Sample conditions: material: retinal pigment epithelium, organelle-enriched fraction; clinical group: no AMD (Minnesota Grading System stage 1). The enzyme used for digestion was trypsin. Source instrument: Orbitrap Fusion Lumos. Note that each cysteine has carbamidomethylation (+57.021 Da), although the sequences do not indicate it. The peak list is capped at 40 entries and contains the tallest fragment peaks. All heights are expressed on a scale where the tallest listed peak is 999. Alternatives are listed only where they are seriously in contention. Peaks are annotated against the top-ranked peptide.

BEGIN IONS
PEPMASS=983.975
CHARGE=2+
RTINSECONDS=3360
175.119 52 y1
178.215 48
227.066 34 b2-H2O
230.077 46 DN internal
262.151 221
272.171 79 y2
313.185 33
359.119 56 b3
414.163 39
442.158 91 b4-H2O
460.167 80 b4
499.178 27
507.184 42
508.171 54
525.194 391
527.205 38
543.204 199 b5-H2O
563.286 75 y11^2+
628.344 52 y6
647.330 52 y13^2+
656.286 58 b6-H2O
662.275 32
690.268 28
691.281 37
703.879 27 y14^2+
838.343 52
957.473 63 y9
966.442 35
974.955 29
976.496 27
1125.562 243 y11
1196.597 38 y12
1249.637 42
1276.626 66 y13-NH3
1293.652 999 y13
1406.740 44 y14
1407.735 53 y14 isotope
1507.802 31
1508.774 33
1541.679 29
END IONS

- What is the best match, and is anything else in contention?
  [Acetyl]-SDNTTLPAPASNQGPTTPR, 0.99

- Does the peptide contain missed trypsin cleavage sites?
  No site was missed.

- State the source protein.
  Retinal cone rhodopsin-sensitive cGMP 3',5'-cyclic phosphodiesterase subunit gamma (PDE6H, Q13956), residues 2 to 20.